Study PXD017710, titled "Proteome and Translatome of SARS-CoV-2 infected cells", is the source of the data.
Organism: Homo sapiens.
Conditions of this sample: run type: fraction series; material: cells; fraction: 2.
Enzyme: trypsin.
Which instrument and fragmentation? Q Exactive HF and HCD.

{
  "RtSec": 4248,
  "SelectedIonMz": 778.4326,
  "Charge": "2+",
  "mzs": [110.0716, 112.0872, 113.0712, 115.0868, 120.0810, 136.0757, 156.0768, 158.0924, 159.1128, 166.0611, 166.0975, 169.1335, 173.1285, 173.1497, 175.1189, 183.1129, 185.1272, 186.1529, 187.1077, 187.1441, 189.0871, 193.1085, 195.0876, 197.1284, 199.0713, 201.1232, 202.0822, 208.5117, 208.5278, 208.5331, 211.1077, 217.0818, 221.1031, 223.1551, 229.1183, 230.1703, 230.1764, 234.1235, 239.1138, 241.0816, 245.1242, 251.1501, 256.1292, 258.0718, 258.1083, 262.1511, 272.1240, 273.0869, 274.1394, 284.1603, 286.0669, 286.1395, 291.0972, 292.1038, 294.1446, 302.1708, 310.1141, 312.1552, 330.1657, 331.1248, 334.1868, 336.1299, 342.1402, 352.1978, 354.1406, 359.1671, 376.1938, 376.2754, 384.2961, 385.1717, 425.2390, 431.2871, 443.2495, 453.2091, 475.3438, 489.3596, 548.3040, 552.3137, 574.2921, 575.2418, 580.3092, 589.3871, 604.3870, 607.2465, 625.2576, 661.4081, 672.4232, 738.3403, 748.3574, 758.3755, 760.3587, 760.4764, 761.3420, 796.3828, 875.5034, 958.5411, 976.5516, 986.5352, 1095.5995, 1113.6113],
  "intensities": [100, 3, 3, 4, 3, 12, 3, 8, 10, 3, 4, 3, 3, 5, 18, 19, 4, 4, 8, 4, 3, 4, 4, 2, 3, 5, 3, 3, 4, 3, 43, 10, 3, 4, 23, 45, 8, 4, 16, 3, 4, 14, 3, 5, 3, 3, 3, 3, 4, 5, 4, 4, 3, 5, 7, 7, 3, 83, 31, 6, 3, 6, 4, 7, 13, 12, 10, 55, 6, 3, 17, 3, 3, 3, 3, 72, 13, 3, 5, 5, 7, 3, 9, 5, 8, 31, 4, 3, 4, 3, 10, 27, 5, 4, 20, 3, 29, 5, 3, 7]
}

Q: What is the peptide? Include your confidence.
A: (+42.01)-SVTLHTDVGDIK(+229.16) (99%)

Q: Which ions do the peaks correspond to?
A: 110.07 imm. H, 189.09 int(TD-CO), 199.07 int(TD-H2O), 201.12 a2, 211.11 b2-H2O, 217.08 int(TD), 221.10 int(HT-H2O), 223.16 int(LH-CO), 229.12 b2, 230.17 cleaved tag, 239.11 int(HT), 251.15 int(LH), 272.12 int(DVG), 286.14 int(GDI), 302.17 a3, 312.16 b3-H2O, 330.17 b3, 334.19 int(TLH-H2O), 336.13 int(HTD-H2O), 352.20 int(TLH), 354.14 int(HTD), 376.28 y1, 425.24 b4-H2O, 443.25 b4, 453.21 int(HTDV), 489.36 y2, 548.30 y8-H2O 2+, 552.31 a5, 580.31 b5, 604.39 y3, 661.41 y4, 760.48 y5, 796.38 b7, 875.50 y6, 958.54 y7-H2O, 976.55 y7, 1095.60 y8-H2O, 1113.61 y8

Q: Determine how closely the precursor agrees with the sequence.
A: Calculation gives m/z 778.4301, hence an error of +3.2 ppm.

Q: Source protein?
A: Peptidyl-prolyl cis-trans isomerase-like 3 (PPIL3, Q9H2H8), residues 2 to 13.